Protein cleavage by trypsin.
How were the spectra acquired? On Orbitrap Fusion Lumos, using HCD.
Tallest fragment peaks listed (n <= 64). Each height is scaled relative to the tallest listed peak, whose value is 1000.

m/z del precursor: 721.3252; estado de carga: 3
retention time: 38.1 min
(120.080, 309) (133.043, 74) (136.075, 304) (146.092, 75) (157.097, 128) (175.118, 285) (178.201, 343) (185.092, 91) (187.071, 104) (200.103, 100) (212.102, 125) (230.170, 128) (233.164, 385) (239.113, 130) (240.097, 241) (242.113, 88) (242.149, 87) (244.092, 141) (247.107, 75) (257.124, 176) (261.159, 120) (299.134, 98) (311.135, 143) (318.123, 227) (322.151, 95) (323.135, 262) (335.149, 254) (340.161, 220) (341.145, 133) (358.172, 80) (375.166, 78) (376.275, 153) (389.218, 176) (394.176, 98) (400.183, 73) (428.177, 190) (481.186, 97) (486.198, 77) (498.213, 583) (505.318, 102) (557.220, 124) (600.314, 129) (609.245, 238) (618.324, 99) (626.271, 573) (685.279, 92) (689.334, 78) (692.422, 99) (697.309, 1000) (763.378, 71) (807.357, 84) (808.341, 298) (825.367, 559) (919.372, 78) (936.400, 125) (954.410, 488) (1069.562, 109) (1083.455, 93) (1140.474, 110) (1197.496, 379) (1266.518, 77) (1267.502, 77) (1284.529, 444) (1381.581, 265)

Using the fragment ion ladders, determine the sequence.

From precursor m/z 721.3252 and charge 3+, the neutral mass comes to 2160.954 Da.

y ions, from the C-terminus, starting at water plus a proton (19.018):
y1 175.118: +156.100 = R
y2 335.149: +160.031 = C(+57.02)
y3 498.213: +163.064 = Y
y4 626.271: +128.058 = Q
y5 697.309: +71.038 = A
y6 825.367: +128.058 = Q
y7 954.410: +129.043 = E
y8 1083.455: +129.045 = E
y9 1140.474: +57.019 = G
y10 1197.496: +57.022 = G
y11 1284.529: +87.033 = S
y12 1381.581: +97.052 = P
Difference between MH+ and the last y ion: 780.38 = residues left unassigned

b ladder from the N-terminus, baseline proton = 1.007:
b2 261.159: +260.152 = a mass that would fit F + L/I
b3 389.218: +128.059 = Q
b5 618.324: +229.106 = a mass that would fit Q + T

b 618.324 plus y 1381.581 differs from the neutral mass plus two protons by 163.06 = Y

Reading, N- to C-terminus: [260.152 Da]Q[229.106 Da]YPSGGEEQAQYC[Carbamidomethyl]R (unresolved stretches are given as masses).

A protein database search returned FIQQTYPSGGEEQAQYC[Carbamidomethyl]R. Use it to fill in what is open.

The gap of 260.152 is FI, calculated 260.152.
The gap of 229.106 is QT, calculated 229.106.
The whole peptide comes to 2160.953 Da, against 2160.954 measured.

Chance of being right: 99%
Identified fragments:
immonium F: 120.080
immonium C(cam): 133.043
immonium Y: 136.075
internal-PS-CO: 157.097
y1: 175.118
internal-PS: 185.092
internal-GE: 187.071
internal-QA: 200.103
a2: 233.164
internal-PSG: 242.113
internal-IQ: 242.149
internal-GGE: 244.092
internal-QQ: 257.124
b2: 261.159
internal-PSGG: 299.134
y2-NH3: 318.123
y2: 335.149
internal-QQT-H2O: 340.161
internal-QQT: 358.172
b3: 389.218
internal-PSGGE: 428.177
y3-NH3: 481.186
y3: 498.213
internal-PSGGEE: 557.220
b5-H2O: 600.314
y4-NH3: 609.245
b5: 618.324
y4: 626.271
y5: 697.309
b6-H2O: 763.378
y6-NH3: 808.341
y6: 825.367
y7-H2O: 936.400
y7: 954.410
y8: 1083.455
y9: 1140.474
y10: 1197.496
y11-H2O: 1266.518
y11-NH3: 1267.502
y11: 1284.529
y12: 1381.581